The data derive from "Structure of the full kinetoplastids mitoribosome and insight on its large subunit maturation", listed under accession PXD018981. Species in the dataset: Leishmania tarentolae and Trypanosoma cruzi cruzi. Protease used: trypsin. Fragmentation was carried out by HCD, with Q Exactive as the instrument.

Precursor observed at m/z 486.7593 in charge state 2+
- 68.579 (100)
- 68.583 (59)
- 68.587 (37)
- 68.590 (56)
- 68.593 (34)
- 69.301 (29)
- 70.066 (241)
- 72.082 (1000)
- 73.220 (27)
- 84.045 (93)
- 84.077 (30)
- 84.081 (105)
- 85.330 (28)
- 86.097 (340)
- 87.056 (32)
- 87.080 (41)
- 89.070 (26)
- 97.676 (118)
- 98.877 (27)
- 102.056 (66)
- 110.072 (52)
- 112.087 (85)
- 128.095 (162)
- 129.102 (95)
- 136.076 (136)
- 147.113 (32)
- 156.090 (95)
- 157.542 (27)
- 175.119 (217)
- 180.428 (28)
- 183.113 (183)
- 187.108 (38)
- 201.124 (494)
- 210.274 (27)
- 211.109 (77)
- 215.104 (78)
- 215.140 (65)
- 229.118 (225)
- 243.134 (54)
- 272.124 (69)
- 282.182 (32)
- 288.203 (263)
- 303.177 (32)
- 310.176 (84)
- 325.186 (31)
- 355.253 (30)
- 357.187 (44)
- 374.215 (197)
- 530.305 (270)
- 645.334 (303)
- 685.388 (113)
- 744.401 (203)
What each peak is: {"y1": 175.119, "y2": 303.177, "y3": 374.215, "y5": 530.305, "y6": 645.334, "y7": 744.401, "b2": 229.118, "y3-NH3": 357.187, "b2-H2O": 211.109, "b3-H2O": 310.176, "a1": 102.056, "a2": 201.124, "VD-CO internal": 187.108, "VD internal": 215.104, "VDG internal": 272.124, "imm. V": 72.082, "imm. E-H2O": 84.045, "imm. R-NH3": 112.087}
Interpretation: EVVDGVAQR
Posterior probability: 99%
Modified residues: none | Theoretical neutral mass: 971.5036 Da | Error: +0.5 ppm | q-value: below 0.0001 | Protein match: Uncharacterized protein (LtaPh_3510000, A0A640KYG1) | Location: 159-167 | Species: Leishmania tarentolae | Measured neutral mass: 971.504 Da